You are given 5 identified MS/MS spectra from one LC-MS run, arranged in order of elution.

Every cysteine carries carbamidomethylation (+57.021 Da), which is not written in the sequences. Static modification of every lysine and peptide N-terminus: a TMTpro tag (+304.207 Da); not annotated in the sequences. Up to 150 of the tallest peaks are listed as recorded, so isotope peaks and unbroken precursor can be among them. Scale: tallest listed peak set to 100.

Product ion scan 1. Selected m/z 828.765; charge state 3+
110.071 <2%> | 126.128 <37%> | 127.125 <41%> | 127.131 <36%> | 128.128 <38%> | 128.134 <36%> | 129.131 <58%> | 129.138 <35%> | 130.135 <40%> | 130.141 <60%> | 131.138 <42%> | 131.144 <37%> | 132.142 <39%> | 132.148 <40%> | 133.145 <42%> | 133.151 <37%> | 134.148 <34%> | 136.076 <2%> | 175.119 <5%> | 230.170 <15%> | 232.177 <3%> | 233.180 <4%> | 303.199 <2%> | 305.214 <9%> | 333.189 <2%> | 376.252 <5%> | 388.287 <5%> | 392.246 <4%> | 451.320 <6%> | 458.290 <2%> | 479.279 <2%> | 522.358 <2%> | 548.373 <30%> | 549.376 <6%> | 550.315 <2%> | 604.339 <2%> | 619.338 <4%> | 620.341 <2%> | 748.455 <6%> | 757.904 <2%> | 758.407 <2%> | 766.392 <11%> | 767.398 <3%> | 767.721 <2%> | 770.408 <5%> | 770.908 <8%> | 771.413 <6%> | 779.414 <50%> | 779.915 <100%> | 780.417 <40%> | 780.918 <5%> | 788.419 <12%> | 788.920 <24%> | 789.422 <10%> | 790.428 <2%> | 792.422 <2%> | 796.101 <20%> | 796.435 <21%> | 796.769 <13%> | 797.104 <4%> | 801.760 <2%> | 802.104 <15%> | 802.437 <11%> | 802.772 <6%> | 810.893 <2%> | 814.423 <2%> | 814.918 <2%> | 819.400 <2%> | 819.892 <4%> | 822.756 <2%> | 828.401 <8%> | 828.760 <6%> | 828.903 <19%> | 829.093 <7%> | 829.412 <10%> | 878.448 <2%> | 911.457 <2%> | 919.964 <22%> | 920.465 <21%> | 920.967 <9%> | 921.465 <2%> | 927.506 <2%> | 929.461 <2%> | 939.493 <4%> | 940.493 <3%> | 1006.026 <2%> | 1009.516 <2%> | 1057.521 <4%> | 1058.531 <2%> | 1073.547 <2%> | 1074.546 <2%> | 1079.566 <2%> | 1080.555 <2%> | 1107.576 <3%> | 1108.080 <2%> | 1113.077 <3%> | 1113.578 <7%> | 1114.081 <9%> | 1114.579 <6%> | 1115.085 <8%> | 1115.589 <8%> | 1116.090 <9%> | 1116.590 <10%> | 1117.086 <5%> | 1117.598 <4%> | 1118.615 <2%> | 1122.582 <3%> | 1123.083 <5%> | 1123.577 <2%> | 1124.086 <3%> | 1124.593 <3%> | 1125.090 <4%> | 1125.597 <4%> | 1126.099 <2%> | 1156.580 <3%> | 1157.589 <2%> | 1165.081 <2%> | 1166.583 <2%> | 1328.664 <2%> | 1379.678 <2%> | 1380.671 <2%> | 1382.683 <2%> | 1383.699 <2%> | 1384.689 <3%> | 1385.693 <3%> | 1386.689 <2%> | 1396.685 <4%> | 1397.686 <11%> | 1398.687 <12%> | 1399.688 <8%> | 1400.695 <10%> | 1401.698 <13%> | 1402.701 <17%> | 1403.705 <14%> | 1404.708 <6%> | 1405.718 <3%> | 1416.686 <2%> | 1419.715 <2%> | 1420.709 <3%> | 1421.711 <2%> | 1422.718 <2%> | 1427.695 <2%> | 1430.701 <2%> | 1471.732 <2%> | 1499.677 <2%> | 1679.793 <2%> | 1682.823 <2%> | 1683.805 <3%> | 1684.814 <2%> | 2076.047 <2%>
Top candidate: ASTSDYQVISDRQT[Phospho]PK (confidence 99%)
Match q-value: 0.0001
Explained peaks:
reporter ion: 130.141
reporter ion: 129.131
reporter ion: 133.145
reporter ion: 131.138
reporter ion: 127.125
reporter ion: 132.148
reporter ion: 130.135
reporter ion: 132.142
reporter ion: 128.128
reporter ion: 133.151
reporter ion: 131.144
reporter ion: 126.128
reporter ion: 127.131
reporter ion: 128.134
reporter ion: 129.138
reporter ion: 134.148
y2: 548.373
b14-H3PO4²⁺: 919.964
b14-H3PO4²⁺ iso1: 920.465
precursor-H3PO4³⁺ iso1: 796.435
precursor-H3PO4³⁺: 796.101
precursor-H3PO4³⁺ iso2: 796.769
b5: 766.392
b14-H3PO4²⁺ iso2: 920.967
cleaved tag: 305.214
precursor³⁺ iso1: 829.093
y1: 451.320
y2 iso1: 549.376
precursor³⁺: 828.760
b1: 376.252
b7: 1057.521
precursor-H3PO4³⁺ iso3: 797.104
b5 iso1: 767.398
b8: 1156.580
precursor-H2O³⁺: 822.756
b14-H3PO4²⁺ iso3: 921.465
b6-H2O: 911.457
b12²⁺: 814.423
b11: 1471.732
imm Y: 136.076
b6: 929.461
b7 iso1: 1058.531
b13²⁺: 878.448
y5-H3PO4²⁺: 458.290
b12²⁺ iso1: 814.918
y15-H3PO4²⁺: 1006.026
b8 iso1: 1157.589

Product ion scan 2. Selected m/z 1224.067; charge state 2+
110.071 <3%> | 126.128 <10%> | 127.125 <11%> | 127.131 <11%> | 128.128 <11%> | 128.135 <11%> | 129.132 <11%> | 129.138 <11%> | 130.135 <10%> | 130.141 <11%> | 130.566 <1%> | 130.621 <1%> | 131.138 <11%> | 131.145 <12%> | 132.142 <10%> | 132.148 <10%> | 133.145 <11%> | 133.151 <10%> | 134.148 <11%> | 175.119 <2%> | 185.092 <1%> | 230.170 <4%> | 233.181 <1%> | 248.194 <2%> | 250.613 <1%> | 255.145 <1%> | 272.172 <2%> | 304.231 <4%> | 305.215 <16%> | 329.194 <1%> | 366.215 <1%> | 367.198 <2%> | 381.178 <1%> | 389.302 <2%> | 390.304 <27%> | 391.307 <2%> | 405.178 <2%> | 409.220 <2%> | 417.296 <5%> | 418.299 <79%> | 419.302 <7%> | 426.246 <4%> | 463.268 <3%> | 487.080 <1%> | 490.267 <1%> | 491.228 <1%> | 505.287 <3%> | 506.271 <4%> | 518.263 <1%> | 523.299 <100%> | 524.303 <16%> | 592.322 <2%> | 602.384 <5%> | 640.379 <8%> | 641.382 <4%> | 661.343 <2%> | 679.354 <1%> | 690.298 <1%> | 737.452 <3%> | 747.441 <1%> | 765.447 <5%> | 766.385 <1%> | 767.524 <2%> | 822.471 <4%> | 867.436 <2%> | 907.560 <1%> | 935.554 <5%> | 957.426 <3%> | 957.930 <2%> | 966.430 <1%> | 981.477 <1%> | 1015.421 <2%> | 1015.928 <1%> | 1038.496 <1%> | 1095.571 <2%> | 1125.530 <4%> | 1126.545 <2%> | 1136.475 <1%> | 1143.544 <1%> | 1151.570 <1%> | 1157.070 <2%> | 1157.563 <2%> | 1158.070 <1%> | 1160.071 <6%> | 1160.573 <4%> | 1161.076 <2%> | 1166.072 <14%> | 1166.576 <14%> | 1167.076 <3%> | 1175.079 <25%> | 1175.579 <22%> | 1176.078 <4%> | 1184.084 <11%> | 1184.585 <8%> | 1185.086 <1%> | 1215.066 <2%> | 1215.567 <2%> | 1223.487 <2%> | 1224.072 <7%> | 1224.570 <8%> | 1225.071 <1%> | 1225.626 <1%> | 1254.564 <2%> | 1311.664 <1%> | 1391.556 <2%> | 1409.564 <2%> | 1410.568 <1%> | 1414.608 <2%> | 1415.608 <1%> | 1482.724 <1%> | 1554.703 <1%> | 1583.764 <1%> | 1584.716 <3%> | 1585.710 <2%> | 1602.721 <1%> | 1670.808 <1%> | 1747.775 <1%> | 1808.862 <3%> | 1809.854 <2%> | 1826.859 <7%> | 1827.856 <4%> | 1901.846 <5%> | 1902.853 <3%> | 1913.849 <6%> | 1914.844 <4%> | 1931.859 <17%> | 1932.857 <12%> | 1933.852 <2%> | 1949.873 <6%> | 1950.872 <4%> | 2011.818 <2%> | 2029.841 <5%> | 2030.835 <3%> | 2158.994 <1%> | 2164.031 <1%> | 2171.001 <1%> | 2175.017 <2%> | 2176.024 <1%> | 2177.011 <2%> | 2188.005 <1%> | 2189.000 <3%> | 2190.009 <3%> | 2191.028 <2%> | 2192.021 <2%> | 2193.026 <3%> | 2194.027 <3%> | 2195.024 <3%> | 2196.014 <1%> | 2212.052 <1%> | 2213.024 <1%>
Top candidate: LPSYGLCESGNTSSS[Phospho]PPGPR (confidence 99%)
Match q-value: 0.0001
Explained peaks:
y5: 523.299
b1: 418.299
a1: 390.304
precursor-H3PO4²⁺: 1175.079
precursor-H3PO4²⁺ iso1: 1175.579
y19-H3PO4: 1931.859
y5 iso1: 524.303
cleaved tag: 305.215
reporter ion: 131.145
y19-H3PO4 iso1: 1932.857
reporter ion: 129.132
reporter ion: 127.131
reporter ion: 134.148
reporter ion: 129.138
reporter ion: 127.125
reporter ion: 130.141
reporter ion: 131.138
reporter ion: 128.128
reporter ion: 133.145
reporter ion: 128.135
reporter ion: 133.151
reporter ion: 132.142
reporter ion: 130.135
reporter ion: 132.148
reporter ion: 126.128
precursor²⁺ iso1: 1224.570
precursor²⁺: 1224.072
b1 iso1: 419.302
b15-H3PO4: 1826.859
b3: 602.384
b4: 765.447
b6: 935.554
y19: 2029.841
precursor-H3PO4²⁺ iso2: 1176.078
b15-H3PO4 iso1: 1827.856
b5: 822.471
y5-NH3: 506.271
y12-H3PO4: 1125.530
y4: 426.246
y16-H3PO4: 1584.716
y19 iso1: 2030.835
a4: 737.452
y14-H3PO4: 1414.608
y19-H3PO4 iso2: 1933.852
y2: 272.172
y13-H3PO4: 1254.564
precursor-H2O²⁺ iso1: 1215.567
precursor-H2O²⁺: 1215.066
y1: 175.119
int(PSYG): 405.178
y4-NH3: 409.220
a1 iso1: 391.307
y6-H3PO4: 592.322
y19²⁺: 1015.421
y19-H2O: 2011.818
y9-H3PO4: 867.436
y16-H3PO4 iso1: 1585.710
a6: 907.560
y19-H3PO4²⁺: 966.430
y11-H3PO4: 1038.496
y6: 690.298
y7-H3PO4: 679.354
y3: 329.194
int(PS): 185.092
b11: 1482.724
y14-H3PO4 iso1: 1415.608
y11: 1136.475
int(PSYGL): 518.263
b9: 1311.664
b13: 1670.808
y10-H3PO4: 981.477
b4-H2O: 747.441
precursor²⁺ iso2: 1225.071
y19²⁺ iso1: 1015.928
b12: 1583.764
y17-H3PO4: 1747.775
y2-NH3: 255.145
y8-H3PO4: 766.385

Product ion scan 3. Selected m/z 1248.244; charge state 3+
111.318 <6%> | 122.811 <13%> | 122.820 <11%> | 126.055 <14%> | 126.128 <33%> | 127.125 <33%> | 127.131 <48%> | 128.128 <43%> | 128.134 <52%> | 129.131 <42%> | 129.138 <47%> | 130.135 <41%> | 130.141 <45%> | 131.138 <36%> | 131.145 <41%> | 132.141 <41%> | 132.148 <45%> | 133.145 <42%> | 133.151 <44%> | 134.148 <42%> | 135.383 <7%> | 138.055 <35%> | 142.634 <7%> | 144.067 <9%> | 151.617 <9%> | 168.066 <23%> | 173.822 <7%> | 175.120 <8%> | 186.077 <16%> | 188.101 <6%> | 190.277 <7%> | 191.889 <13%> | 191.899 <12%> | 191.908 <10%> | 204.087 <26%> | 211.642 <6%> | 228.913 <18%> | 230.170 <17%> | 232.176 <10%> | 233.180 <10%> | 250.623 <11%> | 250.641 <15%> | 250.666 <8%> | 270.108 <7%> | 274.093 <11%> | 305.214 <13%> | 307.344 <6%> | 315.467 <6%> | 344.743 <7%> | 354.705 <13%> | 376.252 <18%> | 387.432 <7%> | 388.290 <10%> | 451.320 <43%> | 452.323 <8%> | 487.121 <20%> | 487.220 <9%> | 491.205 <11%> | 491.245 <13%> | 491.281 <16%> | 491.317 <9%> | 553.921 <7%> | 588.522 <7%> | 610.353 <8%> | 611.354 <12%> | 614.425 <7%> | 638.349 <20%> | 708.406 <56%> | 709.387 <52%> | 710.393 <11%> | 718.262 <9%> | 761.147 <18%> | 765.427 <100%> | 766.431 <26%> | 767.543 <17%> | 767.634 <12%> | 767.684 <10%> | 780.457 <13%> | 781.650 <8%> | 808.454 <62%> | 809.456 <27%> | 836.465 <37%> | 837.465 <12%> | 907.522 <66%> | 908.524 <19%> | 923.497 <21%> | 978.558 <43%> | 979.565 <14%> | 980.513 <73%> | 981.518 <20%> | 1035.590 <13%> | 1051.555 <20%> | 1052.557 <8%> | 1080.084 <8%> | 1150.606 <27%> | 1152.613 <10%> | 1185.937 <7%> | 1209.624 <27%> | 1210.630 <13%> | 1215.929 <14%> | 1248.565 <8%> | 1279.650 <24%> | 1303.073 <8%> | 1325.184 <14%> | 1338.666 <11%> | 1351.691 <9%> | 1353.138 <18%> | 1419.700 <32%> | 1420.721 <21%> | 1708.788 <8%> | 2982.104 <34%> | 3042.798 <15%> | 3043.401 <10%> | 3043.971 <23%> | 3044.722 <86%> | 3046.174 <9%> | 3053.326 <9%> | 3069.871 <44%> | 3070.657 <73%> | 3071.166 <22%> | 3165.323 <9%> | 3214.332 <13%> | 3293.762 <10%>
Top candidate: ADFAVVAGDEAS[Phospho]PTTGGSSGENEGTAGSAGPCK (confidence 85%)
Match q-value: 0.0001
Explained peaks:
y4: 765.427
y7: 980.513
b6: 907.522
b5: 808.454
y3: 708.406
reporter ion: 128.134
b4: 709.387
reporter ion: 127.131
reporter ion: 129.138
reporter ion: 130.141
reporter ion: 132.148
reporter ion: 133.151
b7: 978.558
y1: 451.320
reporter ion: 128.128
reporter ion: 133.145
reporter ion: 134.148
reporter ion: 129.131
reporter ion: 130.135
reporter ion: 131.145
reporter ion: 132.141
y5: 836.465
reporter ion: 131.138
reporter ion: 126.128
reporter ion: 127.125
b12-H3PO4: 1419.700
y10: 1209.624
b9: 1150.606
b5 iso1: 809.456
y4 iso1: 766.431
b10: 1279.650
y6: 923.497
y8: 1051.555
b3: 638.349
y7 iso1: 981.518
b6 iso1: 908.524
b1: 376.252
b2: 491.281
b7 iso1: 979.565
cleaved tag: 305.214
a5: 780.457
b8: 1035.590
y3²⁺: 354.705
y10 iso1: 1210.630
y5 iso1: 837.465
y2: 611.354
y11: 1338.666
b4 iso1: 710.393
y9: 1152.613
y8 iso1: 1052.557
y1 iso1: 452.323
y15-NH3: 1708.788
a3: 610.353

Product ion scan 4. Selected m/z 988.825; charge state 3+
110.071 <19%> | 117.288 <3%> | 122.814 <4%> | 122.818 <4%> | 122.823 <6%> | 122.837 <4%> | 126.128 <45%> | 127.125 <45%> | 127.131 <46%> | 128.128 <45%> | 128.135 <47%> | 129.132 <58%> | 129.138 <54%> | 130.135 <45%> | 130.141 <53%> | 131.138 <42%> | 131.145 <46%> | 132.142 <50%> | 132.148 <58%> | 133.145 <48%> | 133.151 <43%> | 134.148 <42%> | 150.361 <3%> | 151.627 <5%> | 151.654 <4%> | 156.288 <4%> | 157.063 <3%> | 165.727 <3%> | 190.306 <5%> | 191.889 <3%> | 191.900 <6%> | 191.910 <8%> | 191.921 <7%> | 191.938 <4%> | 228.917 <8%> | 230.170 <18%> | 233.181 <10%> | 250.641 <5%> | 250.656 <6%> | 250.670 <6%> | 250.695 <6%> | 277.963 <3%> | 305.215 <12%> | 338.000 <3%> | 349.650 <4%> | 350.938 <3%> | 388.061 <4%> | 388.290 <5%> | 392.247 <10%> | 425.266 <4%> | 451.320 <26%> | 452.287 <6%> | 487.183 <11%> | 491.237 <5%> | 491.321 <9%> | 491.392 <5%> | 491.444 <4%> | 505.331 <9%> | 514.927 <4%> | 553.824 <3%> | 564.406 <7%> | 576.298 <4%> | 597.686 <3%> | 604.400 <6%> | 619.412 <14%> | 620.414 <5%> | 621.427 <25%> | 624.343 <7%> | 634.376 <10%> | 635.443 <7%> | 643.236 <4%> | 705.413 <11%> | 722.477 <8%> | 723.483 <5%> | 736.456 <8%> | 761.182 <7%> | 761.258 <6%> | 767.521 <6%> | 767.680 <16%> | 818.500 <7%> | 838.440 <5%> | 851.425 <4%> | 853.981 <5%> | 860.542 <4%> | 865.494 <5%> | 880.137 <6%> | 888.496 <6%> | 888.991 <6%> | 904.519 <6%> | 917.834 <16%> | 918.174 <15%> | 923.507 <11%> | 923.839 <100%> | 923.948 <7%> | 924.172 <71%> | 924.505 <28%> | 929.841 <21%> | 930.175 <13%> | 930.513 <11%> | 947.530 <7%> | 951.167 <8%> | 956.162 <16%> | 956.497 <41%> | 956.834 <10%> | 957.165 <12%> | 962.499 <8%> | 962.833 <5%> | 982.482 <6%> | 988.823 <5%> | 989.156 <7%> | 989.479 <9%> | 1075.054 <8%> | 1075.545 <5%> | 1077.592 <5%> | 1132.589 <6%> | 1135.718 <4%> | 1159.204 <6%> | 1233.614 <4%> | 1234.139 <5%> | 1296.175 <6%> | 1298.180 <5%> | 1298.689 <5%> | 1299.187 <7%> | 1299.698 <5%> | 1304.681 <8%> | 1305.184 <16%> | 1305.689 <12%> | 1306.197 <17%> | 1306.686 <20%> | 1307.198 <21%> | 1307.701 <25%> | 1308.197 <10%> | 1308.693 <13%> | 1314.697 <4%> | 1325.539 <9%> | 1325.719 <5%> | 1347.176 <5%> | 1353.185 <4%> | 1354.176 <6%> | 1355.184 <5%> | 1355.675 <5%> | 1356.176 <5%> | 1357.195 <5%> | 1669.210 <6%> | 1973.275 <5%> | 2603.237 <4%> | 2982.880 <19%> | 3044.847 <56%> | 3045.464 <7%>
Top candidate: SLEAIEEKES[Phospho]S[Phospho]EENGKL (confidence 90%)
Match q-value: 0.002
Explained peaks:
reporter ion: 129.132
reporter ion: 132.148
reporter ion: 129.138
reporter ion: 130.141
reporter ion: 132.142
reporter ion: 133.145
reporter ion: 128.135
reporter ion: 131.145
reporter ion: 127.131
reporter ion: 126.128
reporter ion: 128.128
reporter ion: 127.125
reporter ion: 130.135
reporter ion: 133.151
reporter ion: 134.148
reporter ion: 131.138
y3: 621.427
cleaved tag: 305.215
b4: 705.413
b1: 392.247
b3: 634.376
b2: 505.331
y2: 564.406
b5: 818.500
y3-NH3: 604.400
b10-H3PO4²⁺: 853.981

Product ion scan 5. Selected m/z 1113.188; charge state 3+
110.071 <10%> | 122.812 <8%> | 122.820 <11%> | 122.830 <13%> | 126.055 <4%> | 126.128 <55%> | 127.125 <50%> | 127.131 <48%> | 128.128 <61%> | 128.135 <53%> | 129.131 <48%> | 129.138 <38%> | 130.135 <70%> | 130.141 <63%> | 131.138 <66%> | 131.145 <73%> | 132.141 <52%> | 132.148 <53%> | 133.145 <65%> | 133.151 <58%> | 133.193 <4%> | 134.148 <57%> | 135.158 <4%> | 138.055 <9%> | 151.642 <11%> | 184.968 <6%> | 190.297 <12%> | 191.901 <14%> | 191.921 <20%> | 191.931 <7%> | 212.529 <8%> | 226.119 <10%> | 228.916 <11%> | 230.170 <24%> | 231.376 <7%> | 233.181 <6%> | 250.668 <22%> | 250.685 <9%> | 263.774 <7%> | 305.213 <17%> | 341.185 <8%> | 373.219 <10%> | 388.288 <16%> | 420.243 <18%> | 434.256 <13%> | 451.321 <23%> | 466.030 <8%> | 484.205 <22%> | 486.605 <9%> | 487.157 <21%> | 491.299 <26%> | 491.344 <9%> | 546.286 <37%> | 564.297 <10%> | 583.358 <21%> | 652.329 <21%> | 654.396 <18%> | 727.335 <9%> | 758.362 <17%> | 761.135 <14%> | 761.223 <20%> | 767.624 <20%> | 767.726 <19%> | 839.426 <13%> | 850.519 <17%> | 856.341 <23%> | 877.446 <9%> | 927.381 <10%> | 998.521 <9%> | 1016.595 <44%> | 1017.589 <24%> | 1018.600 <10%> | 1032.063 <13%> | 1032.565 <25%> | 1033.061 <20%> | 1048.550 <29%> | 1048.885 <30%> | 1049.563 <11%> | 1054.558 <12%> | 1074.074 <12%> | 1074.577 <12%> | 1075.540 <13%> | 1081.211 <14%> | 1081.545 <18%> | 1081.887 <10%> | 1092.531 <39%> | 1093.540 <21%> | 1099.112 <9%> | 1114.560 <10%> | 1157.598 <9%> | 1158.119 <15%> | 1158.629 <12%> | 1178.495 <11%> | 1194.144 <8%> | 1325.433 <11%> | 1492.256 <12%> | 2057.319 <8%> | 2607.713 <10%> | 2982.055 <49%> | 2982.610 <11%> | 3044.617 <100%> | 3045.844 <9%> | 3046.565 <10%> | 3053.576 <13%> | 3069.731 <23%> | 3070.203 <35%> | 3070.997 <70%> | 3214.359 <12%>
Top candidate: EM[Oxidation]APQSQPQEELEMGSMPS[Phospho]PVAPLPTR (confidence 90%)
Explained peaks:
reporter ion: 131.145
reporter ion: 130.135
reporter ion: 131.138
reporter ion: 133.145
reporter ion: 130.141
reporter ion: 128.128
reporter ion: 133.151
reporter ion: 134.148
reporter ion: 126.128
reporter ion: 128.135
reporter ion: 132.148
reporter ion: 132.141
reporter ion: 127.125
reporter ion: 127.131
reporter ion: 129.131
y10-H3PO4: 1016.595
b7: 1092.531
reporter ion: 129.138
y5: 583.358
b7 iso1: 1093.540
b3: 652.329
y6: 654.396
y8: 850.519
cleaved tag: 305.213
b1: 434.256
y3: 373.219
b5: 877.446
reporter ion: 135.158

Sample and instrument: The origin of the sample is Mus musculus. Conditions of this sample: material: whole brain; time: postnatal day 21; extract: phosphopeptide immunoaffinity enrichment. Proteolysis: trypsin. Mass spectrometer Orbitrap Fusion, fragmentation HCD.